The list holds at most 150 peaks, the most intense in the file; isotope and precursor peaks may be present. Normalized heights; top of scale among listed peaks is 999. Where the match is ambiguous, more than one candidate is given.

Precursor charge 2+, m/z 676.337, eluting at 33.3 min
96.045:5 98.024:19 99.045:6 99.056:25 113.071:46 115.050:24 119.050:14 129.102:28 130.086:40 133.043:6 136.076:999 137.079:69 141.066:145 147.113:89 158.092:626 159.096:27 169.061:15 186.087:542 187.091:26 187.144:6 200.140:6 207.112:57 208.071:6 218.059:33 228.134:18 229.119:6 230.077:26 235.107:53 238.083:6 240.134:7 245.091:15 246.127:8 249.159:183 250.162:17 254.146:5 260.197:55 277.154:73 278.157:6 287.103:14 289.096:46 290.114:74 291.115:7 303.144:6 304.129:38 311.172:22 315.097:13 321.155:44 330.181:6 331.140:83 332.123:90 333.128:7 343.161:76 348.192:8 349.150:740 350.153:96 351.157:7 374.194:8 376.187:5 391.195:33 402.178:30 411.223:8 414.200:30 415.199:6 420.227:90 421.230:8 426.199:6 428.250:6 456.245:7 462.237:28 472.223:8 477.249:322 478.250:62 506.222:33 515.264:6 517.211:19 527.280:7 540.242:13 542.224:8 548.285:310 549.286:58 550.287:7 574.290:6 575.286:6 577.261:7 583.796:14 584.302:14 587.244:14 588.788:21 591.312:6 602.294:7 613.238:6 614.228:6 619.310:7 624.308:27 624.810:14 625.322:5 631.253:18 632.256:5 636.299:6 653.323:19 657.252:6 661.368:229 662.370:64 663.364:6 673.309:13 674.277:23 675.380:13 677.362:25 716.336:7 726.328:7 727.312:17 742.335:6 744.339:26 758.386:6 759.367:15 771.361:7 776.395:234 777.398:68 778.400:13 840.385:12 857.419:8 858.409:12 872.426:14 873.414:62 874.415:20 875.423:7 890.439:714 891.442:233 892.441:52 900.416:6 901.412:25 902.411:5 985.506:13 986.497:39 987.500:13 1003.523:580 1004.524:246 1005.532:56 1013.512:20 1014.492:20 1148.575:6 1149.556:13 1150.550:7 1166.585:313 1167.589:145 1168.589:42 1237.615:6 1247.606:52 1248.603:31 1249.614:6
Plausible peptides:
- NAYLNDLAGC(+57.02)IK (very high)
Formula: C58H94N16O19S
Backbone bonds with an ion: 11 of 11
Protein: Aldehyde dehydrogenase 1A1 (ALDH1A1, P00352)
Fragment matches: 129.102 (y(1)-H2O+), 130.086 (y(1)-NH3+), 133.043 (C(cam) immonium), 136.076 (Y immonium), 137.079 (Y immonium iso1), 147.113 (y(1)+), 158.092 (a(2)+), 159.096 (a(2)+ iso1), 169.061 (b(2)-NH3+), 186.087 (b(2)+), 187.091 (b(2)+ iso1), 200.140 (int(LN-CO)), 207.112 (int(AY-CO)), 218.059 (int(GC(+57.02))), 228.134 (int(LN)), 229.119 (int(DL)), 230.077 (int(ND)), 235.107 (int(AY)), 249.159 (int(YL-CO)), 250.162 (int(YL-CO) iso1), 260.197 (y(2)+), 277.154 (int(YL)), 278.157 (int(YL) iso1), 289.096 (int(AGC(+57.02))), 321.155 (a(3)+), 331.140 (b(3)-H2O+), 332.123 (b(3)-NH3+), 333.128 (b(3)-NH3+ iso1), 343.161 (int(LND)), 348.192 (int(AYL)), 349.150 (b(3)+), 350.153 (b(3)+ iso1), 351.157 (b(3)+ iso2), 391.195 (int(YLN)), 402.178 (int(LAGC(+57.02))), 414.200 (int(NDLA)), 415.199 (int(NDLA) iso1), 420.227 (y(3)+), 421.230 (y(3)+ iso1), 456.245 (int(LNDL)), 462.237 (b(4)+), 477.249 (y(4)+), 478.250 (y(4)+ iso1), 506.222 (int(YLND)), 548.285 (y(5)+), 549.286 (y(5)+ iso1), 550.287 (y(5)+ iso2), 575.286 (y(10)-NH3++), 583.796 (y(10)++), 584.302 (y(10)++ iso1), 619.310 (y(11)++), 661.368 (y(6)+), 662.370 (y(6)+ iso1), 674.277 (b(6)-NH3+), 758.386 (y(7)-H2O+), 759.367 (y(7)-NH3+), 776.395 (y(7)+), 777.398 (y(7)+ iso1), 778.400 (y(7)+ iso2), 857.419 (b(8)-H2O+), 872.426 (y(8)-H2O+), 873.414 (y(8)-NH3+), 874.415 (y(8)-NH3+ iso1), 875.423 (y(8)-NH3+ iso2), 890.439 (y(8)+), 891.442 (y(8)+ iso1), 892.441 (y(8)+ iso2), 985.506 (y(9)-H2O+), 986.497 (y(9)-NH3+), 987.500 (y(9)-NH3+ iso1), 1003.523 (y(9)+), 1004.524 (y(9)+ iso1), 1005.532 (y(9)+ iso2), 1148.575 (y(10)-H2O+), 1149.556 (y(10)-NH3+), 1150.550 (y(10)-NH3+ iso1), 1166.585 (y(10)+), 1167.589 (y(10)+ iso1), 1168.589 (y(10)+ iso2), 1237.615 (y(11)+)

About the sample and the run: The sample derives from Homo sapiens. Sample details: run type: fraction series; strain: Hep3B; material: cells; health: hepatocellular carcinoma; method: Q Exactive, data-dependent LC-MS/MS; fraction: fraction 6. Frag. method: HCD.